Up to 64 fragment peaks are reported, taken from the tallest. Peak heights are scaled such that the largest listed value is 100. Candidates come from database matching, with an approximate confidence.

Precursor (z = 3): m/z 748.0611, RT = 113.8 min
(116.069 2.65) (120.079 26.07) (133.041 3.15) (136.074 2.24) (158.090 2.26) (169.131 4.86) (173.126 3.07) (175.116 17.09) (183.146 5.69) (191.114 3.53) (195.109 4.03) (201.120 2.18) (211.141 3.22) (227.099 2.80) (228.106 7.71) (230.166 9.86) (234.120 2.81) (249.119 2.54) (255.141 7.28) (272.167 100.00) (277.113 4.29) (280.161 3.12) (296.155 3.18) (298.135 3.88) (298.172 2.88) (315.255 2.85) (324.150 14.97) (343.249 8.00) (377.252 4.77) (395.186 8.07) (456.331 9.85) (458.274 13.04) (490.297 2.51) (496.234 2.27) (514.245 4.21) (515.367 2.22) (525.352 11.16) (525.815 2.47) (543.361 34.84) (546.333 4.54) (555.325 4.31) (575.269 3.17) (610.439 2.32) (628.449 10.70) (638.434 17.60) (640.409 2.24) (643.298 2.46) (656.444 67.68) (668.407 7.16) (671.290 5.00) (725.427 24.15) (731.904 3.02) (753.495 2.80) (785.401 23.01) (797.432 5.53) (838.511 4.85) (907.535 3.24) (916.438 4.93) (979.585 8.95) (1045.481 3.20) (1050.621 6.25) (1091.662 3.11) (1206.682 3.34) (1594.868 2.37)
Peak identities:
immonium F 120.08
y1-NH3 158.09
int(LS-CO) 173.13
y1 175.12
int(LP-CO) 183.15
int(PP) 195.11
int(LS) 201.12
int(LP) 211.14
int(PE) 227.10
intact tag 230.17
int(FE-CO) 249.12
y2-NH3 255.14
y2 272.17
int(FE) 277.11
int(SLP-H2O) 280.16
int(PEA) 298.14
int(SLP) 298.17
a1 315.26
int(PPE) 324.15
b1 343.25
int(PPEA) 395.19
b2 456.33
int(PLTSD) 514.25
a3 515.37
b3-H2O 525.35
b3 543.36
y5 575.27
a4 628.45
b4-H2O 638.43
b4 656.44
int(PPEAFE) 671.29
b5 753.50
y7 785.40
y8 916.44
b7 979.59
y9 1045.48
b8 1050.62
Candidates: {"(tmt)-LLSLPPEAFEMPLTSDPR": "near certain"}
Precursor mass error: -13.5 ppm
Backbone bonds with an ion: 13 of 17
Precursor neutral mass: 2241.161 Da

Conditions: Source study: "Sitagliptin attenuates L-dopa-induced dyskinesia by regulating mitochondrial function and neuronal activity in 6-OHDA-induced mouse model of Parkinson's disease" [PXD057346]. Organism: Mus musculus. Conditions of this sample: run type: fraction series; material: striatum; mixed conditions: vehicle + L-dopa and sitagliptin + L-dopa; fraction: fraction 11. The digestion used trypsin. Acquired on Orbitrap Exploris 240 with HCD.